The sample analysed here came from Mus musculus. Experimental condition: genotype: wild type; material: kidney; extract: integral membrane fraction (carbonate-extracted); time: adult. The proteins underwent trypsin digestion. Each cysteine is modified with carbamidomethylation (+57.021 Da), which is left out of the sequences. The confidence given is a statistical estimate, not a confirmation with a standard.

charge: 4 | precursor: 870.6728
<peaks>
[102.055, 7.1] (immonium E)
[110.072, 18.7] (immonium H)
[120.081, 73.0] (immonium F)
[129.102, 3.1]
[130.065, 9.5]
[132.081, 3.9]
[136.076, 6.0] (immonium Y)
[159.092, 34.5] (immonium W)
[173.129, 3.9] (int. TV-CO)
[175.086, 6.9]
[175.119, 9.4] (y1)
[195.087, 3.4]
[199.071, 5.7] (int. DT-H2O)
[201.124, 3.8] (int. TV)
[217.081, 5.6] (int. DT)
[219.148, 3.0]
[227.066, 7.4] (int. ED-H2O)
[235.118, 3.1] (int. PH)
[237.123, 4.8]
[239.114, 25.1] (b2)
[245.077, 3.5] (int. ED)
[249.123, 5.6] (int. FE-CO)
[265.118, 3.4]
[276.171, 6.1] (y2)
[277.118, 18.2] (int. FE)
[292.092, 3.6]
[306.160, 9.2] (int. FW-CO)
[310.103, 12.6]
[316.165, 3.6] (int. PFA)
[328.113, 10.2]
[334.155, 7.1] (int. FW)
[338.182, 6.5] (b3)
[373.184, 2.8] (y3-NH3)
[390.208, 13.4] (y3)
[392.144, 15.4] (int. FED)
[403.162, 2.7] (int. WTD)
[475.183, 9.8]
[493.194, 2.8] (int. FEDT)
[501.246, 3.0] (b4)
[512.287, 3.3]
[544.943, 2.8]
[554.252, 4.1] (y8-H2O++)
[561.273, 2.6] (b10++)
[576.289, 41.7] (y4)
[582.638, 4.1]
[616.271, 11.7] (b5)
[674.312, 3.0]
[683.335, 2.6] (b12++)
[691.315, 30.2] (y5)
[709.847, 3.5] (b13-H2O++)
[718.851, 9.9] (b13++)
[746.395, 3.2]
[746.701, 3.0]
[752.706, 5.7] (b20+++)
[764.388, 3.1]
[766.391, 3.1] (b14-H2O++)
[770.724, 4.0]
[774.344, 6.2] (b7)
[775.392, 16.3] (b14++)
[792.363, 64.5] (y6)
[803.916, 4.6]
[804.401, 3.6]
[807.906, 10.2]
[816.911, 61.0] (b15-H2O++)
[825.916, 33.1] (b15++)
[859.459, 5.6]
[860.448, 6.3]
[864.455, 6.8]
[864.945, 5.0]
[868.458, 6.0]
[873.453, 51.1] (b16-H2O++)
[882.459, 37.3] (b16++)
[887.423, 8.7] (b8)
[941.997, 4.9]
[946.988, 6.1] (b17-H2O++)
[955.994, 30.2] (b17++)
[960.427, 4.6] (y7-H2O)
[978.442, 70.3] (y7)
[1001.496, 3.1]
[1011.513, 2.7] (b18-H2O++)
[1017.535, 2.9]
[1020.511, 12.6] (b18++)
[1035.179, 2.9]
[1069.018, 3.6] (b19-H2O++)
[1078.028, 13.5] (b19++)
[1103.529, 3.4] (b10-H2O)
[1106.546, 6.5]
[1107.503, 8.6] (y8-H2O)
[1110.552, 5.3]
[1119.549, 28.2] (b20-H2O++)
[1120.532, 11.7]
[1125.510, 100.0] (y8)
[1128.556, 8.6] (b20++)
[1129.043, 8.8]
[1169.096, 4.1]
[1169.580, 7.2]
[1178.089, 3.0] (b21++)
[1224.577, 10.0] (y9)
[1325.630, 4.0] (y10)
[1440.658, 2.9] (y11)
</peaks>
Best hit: HTVYDGTLPHPFALTIFEDTVFWTDWNTR
How sure: 99%
Elemental formula: C164H227N39O46
Theoretical neutral mass: 3478.6622 Da
Intensity explained: 83%
Bonds covered: 24 of 28
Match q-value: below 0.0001
Taxon: Mus musculus